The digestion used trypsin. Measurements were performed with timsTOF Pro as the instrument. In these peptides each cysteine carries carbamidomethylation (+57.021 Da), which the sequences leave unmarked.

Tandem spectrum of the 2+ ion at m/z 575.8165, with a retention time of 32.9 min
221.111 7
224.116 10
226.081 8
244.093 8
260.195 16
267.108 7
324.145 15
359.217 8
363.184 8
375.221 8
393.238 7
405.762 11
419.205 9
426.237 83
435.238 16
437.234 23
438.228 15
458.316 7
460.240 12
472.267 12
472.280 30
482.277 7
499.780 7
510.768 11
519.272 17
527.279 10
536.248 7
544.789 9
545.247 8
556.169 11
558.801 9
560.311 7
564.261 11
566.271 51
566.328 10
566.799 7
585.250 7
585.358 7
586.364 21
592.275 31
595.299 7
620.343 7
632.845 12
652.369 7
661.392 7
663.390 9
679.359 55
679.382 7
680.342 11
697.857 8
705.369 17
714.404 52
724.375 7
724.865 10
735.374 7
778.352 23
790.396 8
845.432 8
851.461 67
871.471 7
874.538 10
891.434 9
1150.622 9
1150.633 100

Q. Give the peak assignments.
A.
* 260.195 = y2
* 375.221 = y3
* 472.280 = y4
* 585.358 = y5
* 714.404 = y6
* 851.461 = y7
* 426.237 = y7^2
* 519.272 = y8^2
* 437.234 = b3
* 566.271 = b4
* 679.359 = b5
* 891.434 = b7
* 510.768 = y8-NH3^2
* 1150.622 = prec
* 267.108 = HE internal
* 324.145 = WH internal

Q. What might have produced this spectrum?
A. LWHELPDIK
Conf.: high

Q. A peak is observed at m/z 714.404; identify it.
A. It is y6 at m/z 714.404: the last 6 residues (ELPDIK), charge 1+.

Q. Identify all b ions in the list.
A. b3, b4, b5 and b7.

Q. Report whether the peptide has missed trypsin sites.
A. No.

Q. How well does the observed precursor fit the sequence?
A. Computed m/z 575.8164, giving +0.2 ppm error.